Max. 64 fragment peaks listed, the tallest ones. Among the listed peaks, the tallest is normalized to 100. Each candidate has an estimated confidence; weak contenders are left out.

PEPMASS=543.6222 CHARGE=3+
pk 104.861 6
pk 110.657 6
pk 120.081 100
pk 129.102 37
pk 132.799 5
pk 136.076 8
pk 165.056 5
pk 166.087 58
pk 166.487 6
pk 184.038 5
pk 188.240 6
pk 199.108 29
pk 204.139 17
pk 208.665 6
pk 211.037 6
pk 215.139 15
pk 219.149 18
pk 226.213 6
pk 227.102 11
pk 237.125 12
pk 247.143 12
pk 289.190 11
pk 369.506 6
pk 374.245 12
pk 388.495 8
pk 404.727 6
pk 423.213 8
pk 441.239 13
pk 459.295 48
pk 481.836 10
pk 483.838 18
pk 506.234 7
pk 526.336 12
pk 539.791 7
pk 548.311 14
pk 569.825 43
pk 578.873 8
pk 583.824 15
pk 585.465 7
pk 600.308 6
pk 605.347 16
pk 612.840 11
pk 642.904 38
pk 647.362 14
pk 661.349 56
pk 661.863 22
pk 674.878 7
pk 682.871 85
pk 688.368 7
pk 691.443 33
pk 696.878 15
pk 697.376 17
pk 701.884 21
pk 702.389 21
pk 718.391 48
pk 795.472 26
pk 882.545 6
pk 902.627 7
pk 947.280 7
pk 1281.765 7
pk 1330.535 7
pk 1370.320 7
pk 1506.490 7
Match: PEPRGSSQLRVNAAF
P(correct): 90%
Runners-up: none in contention
PTMs: none
Protein: Protein KRI1 homolog (KRI1, Q8N9T8)
Residues: 2-16
Taxon: Homo sapiens
Measured neutral mass: 1627.845 Da
Annotation:
immonium F: 120.08
y1: 166.09
a2: 199.11
b2: 227.10
y2: 237.13
b12^2+: 661.35
b13-NH3^2+: 688.37
b13^2+: 696.88
b13^2+ 13C: 697.38
y13^2+: 701.88
y13^2+ 13C: 702.39

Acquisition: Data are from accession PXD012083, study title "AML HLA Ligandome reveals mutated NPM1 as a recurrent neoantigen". Derived from Homo sapiens. Sample conditions: material: peripheral blood mononuclear cells; clinical group: acute myeloid leukemia; extract: HLA-bound peptides (immunoprecipitation). Protease: none. MS/MS fragmentation: HCD.